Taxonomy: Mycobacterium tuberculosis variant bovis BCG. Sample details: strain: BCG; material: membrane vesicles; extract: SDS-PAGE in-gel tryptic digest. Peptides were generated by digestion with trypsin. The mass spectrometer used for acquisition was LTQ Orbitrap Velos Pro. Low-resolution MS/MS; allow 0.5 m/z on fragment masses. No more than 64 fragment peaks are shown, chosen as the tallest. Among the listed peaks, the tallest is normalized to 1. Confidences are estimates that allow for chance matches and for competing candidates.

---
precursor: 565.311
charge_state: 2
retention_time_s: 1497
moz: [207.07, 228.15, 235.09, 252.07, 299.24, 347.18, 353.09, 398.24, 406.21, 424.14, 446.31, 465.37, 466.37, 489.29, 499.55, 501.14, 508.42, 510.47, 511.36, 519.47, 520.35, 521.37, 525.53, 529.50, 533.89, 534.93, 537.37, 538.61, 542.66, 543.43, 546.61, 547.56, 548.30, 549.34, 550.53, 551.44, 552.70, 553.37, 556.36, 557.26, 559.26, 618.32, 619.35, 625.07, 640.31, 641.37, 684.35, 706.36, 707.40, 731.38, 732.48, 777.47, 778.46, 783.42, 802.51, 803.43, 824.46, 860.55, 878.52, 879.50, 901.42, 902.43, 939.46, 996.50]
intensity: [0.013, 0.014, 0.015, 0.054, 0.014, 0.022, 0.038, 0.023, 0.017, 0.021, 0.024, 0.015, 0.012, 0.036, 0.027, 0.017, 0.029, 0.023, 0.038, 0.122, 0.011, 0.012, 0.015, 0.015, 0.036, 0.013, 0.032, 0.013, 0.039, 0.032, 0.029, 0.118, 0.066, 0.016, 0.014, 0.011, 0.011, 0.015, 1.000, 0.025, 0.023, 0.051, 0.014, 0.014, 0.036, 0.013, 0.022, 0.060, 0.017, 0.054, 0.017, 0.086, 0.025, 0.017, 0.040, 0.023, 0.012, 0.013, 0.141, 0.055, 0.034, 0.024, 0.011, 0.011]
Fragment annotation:
347.18: y3 +ATR
446.31: y4 +V
559.26: y5 +L
706.36: y6 +F
777.47: y7 +A
878.52: y8 +T
508.42: y9(2+) +H
252.07: b2 +(cam)-GH
353.09: b3 +T
424.14: b4 +A
684.35: b6 +FL
556.36: parent-18(2+)
707.40: y6 isotope
778.46: y7 isotope
879.50: y8 isotope
Rank 1: (cam)-GHTAFLVATR
Confidence: likely
Lower-ranked matches: GH(cam)TAFLVATR (unlikely)
Localization is not certain.
From protein: tRNA (adenine(58)-N(1))-methyltransferase TrmI (trmI, P9WFZ1) | Protein positions: 250-259 | Organism: Mycobacterium tuberculosis